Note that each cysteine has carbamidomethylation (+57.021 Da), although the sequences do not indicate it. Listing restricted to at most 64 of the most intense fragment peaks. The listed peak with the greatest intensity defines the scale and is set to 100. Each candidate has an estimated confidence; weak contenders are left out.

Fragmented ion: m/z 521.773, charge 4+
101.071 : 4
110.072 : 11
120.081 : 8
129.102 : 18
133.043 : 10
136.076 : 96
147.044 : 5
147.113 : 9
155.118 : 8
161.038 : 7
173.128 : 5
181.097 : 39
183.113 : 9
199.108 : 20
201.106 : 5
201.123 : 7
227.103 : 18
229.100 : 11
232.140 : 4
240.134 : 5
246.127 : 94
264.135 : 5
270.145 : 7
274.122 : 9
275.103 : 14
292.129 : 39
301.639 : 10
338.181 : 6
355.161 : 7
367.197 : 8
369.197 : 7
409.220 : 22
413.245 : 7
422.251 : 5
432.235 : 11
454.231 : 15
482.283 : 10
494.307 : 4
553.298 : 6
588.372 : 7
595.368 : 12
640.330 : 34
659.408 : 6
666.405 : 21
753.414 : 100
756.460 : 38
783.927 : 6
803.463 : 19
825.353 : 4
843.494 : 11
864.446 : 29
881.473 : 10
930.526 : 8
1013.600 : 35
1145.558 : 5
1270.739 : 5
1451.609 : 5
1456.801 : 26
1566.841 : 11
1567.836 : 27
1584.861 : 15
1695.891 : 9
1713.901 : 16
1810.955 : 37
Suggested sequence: CLPEQGEEKPLHALLHGR (0.99)
Mods: only the fixed ones
Chemical formula: C90H146N28O27S
Calculated mass: 2083.0633 Da
Matched intensity: 37%
Cleavages seen: 12 of 17
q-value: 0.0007
Measured neutral mass: 2083.063 Da
Residues the ladder does not order: C1-L2, G6-E7, E8-K9, P10-L11, G17-R18
Peak annotations:
- imm. Q, 101.071
- imm. H, 110.072
- a1+, 133.043
- y2+, 232.140
- a2+, 246.127
- b2+, 274.122
- int. PEQ, 355.161
- y3+, 369.197
- y4+, 482.283
- y5+, 595.368
- y6+, 666.405
- y14-H2O++, 783.927
- y7+, 803.463
- y9+, 1013.600
- y11+, 1270.739
- y13+, 1456.801
- y14-H2O+, 1566.841
- y14-NH3+, 1567.836
- y14+, 1584.861
- y15-H2O+, 1695.891
- y15+, 1713.901
- y16+, 1810.955

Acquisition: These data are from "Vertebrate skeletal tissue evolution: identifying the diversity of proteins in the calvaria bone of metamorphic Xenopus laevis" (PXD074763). This sample is of Xenopus laevis origin. Conditions of this sample: material: calvaria bone (frontoparietal); time: stage NF60 (metamorphic tadpole). The peptides come from proteins digested with trypsin. The spectra were recorded on Q Exactive HF-X. Charge deconvolution was applied to those fragments whose charge was readable.